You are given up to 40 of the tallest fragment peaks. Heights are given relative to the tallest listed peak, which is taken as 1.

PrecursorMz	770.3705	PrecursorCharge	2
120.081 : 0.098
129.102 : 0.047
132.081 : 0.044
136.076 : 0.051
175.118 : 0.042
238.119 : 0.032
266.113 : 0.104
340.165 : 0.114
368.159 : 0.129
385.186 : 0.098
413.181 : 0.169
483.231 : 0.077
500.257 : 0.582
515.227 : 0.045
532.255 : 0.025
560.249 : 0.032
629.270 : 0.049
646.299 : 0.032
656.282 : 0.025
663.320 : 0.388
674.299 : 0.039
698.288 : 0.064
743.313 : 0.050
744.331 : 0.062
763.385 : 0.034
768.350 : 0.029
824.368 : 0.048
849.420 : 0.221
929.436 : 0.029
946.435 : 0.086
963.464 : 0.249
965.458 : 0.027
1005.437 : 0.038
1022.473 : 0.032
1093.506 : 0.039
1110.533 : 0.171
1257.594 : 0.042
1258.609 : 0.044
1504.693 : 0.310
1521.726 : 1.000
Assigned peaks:
* 175.118 = y1
* 500.257 = y4
* 663.320 = y5
* 849.420 = y7
* 963.464 = y8
* 1110.533 = y9
* 1257.594 = y10
* 483.231 = y4-NH3
* 646.299 = y5-NH3
* 946.435 = y8-NH3
* 1093.506 = y9-NH3
* 266.113 = b2-NH3
* 413.181 = b3-NH3
* 560.249 = b4-NH3
* 674.299 = b5-NH3
* 1022.473 = b8-H2O
* 120.081 = F immonium
* 136.076 = Y immonium
Possible identities:
#1 (cam)-QPFFNSVYPNNR, 0.30
Measured neutral mass: 1538.726 Da

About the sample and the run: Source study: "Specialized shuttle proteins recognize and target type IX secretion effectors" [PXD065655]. Species: Flavobacterium johnsoniae. Proteins were cut into peptides with trypsin. Source instrument: Q Exactive Plus. Fragment peaks have been charge-reduced to 1+ wherever their charge could be determined.